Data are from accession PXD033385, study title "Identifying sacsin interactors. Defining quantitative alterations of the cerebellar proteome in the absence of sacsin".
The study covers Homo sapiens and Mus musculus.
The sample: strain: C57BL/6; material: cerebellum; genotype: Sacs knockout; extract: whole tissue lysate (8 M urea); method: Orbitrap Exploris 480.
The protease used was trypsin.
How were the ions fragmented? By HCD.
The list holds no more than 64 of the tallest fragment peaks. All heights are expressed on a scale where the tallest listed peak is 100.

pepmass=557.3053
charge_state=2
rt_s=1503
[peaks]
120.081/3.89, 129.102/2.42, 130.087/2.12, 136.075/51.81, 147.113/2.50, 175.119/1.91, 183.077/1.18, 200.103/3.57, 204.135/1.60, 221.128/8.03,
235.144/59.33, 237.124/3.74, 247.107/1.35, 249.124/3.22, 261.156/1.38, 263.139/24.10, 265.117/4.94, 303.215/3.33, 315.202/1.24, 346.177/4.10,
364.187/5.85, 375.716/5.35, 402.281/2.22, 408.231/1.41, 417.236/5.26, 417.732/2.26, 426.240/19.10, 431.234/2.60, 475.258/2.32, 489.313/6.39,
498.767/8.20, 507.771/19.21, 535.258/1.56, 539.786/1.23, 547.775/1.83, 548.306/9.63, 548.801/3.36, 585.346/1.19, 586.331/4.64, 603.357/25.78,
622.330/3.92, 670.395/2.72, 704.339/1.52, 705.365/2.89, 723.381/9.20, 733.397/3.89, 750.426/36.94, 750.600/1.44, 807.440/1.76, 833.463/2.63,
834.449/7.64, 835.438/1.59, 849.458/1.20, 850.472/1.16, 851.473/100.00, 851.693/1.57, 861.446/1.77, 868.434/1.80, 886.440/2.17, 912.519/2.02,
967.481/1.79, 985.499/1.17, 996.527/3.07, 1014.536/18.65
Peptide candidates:
1. VYTFNSVRK (0.99)
Modified residues: none | Molecular formula: C51H80N14O14 | Precursor error: -1.6 ppm | Intensity explained: 87% | Backbone bonds with an ion: 8 of 8 | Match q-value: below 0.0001 | Order not fixed by the main ion series: none
Explained peaks: Imm-F (120.081) | y1-18 (129.102) | y1-17 (130.087) | Imm-Y (136.075) | y1 (147.113) | internal-TF-28 (221.128) | a2 (235.144) | internal-YT-28 (237.124) | internal-YT-18 (247.107) | internal-TF (249.124) | b2 (263.139) | internal-YT (265.117) | y2 (303.215) | b3-18 (346.177) | b3 (364.187) | y6^2 (375.716) | y3 (402.281) | y7-18^2 (417.236) | y7^2 (426.240) | y4 (489.313) | y8-18^2 (498.767) | y8^2 (507.771) | p-18^2 (548.306) | y5-18 (585.346) | y5-17 (586.331) | y5 (603.357) | y6-17 (733.397) | y6 (750.426) | y7-18 (833.463) | y7-17 (834.449) | y7 (851.473) | y8-18 (996.527) | y8 (1014.536)